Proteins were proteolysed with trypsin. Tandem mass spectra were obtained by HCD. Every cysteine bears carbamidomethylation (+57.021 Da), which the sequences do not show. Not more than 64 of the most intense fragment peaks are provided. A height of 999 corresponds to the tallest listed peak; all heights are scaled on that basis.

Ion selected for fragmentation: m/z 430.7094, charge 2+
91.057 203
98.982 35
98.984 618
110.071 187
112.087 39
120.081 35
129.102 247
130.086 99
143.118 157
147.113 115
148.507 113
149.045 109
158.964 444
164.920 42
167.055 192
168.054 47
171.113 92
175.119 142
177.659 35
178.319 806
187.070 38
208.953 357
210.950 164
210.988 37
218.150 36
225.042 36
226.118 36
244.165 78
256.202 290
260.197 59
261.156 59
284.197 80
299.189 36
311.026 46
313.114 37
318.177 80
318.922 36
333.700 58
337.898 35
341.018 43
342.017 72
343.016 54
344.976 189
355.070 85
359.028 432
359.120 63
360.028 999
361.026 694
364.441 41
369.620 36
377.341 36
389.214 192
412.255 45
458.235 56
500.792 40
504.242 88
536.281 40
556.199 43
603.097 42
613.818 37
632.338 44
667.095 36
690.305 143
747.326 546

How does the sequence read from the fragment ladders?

The precursor has m/z 430.7094 and charge 2+, which gives a neutral mass of 859.404 Da.

We read the y series from the C-terminus, starting from water plus a proton (19.018):
y1 147.113: +128.095 = K
y2 261.156: +114.043 = N
y3 318.177: +57.021 = G
y4 389.214: +71.037 = A
y5 504.242: +115.028 = D
y? 690.305: +186.063 = perhaps W, or A + D, or E + G (order unknown)
y? 747.326: +57.021 = G
Spacing between the final y ion and MH+: 113.09 = L/I

Putting the steps together: LG<186.063>DAGNK. This is not a full sequence. L stands for leucine or isoleucine, which have the same mass.

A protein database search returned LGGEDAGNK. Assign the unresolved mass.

- GE: calculated 186.064, observed 186.063
Whole peptide: calculated 859.404 Da, measured 859.404.

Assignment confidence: 99%
Interpreted peaks: 129.102 y1-H2O | 130.086 y1-NH3 | 143.118 a2 | 147.113 y1 | 171.113 b2 | 261.156 y2 | 318.177 y3 | 389.214 y4 | 504.242 y5 | 690.305 y7 | 747.326 y8